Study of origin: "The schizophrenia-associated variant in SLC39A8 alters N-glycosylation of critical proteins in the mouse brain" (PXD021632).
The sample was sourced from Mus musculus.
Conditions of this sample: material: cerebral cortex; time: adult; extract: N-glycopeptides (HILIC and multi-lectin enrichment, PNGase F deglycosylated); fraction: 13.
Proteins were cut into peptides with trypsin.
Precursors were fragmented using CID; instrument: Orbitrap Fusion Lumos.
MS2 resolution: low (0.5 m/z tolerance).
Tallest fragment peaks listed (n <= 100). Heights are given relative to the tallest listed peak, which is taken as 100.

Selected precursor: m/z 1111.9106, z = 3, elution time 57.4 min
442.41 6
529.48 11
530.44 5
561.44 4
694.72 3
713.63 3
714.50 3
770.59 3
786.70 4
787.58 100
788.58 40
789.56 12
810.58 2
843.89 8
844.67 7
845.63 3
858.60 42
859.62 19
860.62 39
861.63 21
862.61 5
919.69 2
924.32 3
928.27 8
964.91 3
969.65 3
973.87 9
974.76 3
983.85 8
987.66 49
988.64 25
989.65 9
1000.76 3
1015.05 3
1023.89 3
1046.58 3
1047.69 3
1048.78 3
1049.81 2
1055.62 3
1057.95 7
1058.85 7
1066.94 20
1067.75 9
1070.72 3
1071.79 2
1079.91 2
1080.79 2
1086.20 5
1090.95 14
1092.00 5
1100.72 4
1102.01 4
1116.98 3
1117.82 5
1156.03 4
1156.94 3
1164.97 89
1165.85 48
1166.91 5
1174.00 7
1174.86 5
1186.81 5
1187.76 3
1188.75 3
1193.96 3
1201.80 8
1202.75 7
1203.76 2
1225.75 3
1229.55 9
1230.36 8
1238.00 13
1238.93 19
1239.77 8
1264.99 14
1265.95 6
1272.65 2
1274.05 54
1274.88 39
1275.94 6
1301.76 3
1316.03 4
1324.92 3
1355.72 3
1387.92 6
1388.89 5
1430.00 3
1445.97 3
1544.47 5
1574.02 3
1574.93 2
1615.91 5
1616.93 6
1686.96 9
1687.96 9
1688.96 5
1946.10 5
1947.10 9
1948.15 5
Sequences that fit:
1. (+229.16)-VLSPSFPGTAN(+0.98)GSQLC(+57.02)VWTIEAPEGQK(+229.16) picked at isotope +1 - low
2. (+229.16)-VLSPSFPGTAN(+0.98)GSQ(+0.98)LC(+57.02)VWTIEAPEGQK(+229.16) - very low
The 1 Da shift has two readings: isotope or deamidation.
Precursor neutral mass: 3332.710 Da (M+1 peak)
Peak assignments for the first candidate:
561.44: y3
787.58: y5
858.60: y6
987.66: y7
1100.72: y8
1201.80: y9
1387.92: y10
442.41: b2
529.48: b3
713.63: b5
860.62: b6
1186.81: b10
1301.76: b11
1445.97: b13
1574.02: b14
1686.96: b15
843.89: b15^2
1946.10: b17
973.87: b17^2
1066.94: b18^2
1274.05: b22^2
969.65: y7-18
1164.97: b20-18^2
1229.55: b21-18^2
1264.99: b22-18^2
530.44: b3+i
788.58: y5+i
859.62: y6+i
861.63: b6+i
988.64: y7+i
1187.76: b10+i
1202.75: y9+i
1388.89: y10+i
1574.93: b14+i
1687.96: b15+i